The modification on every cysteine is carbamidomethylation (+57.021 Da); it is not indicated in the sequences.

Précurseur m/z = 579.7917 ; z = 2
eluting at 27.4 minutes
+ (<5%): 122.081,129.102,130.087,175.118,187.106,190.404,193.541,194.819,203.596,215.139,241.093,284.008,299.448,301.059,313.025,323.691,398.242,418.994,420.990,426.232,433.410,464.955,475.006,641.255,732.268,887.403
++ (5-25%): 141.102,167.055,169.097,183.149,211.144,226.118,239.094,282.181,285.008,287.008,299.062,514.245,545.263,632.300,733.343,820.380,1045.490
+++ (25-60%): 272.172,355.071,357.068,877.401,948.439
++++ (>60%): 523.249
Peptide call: LPAGSTSGSEPR (0.99)
Mods: none
Monoisotopic mass: 1157.5677 Da
Share of listed intensity explained: 69%
Protein's organism: Homo sapiens
Observed mass: 1157.569 Da
Stretches of unproven order: G8-E10
Ion assignments:
175.118 y(1)
272.172 y(2)
545.263 y(5)
632.300 y(6)
733.343 y(7)
820.380 y(8)
877.401 y(9)
948.439 y(10)
1045.490 y(11)
523.249 y(11)++
211.144 b(2)
282.181 b(3)
426.232 b(5)
887.403 b(10)
514.245 y(11)-H2O++
183.149 a(2)
398.242 a(5)
141.102 PA-CO internal
169.097 PA internal
226.118 PAG internal

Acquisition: Sampled organism(s): Homo sapiens. Tandem mass spectra were obtained by HCD.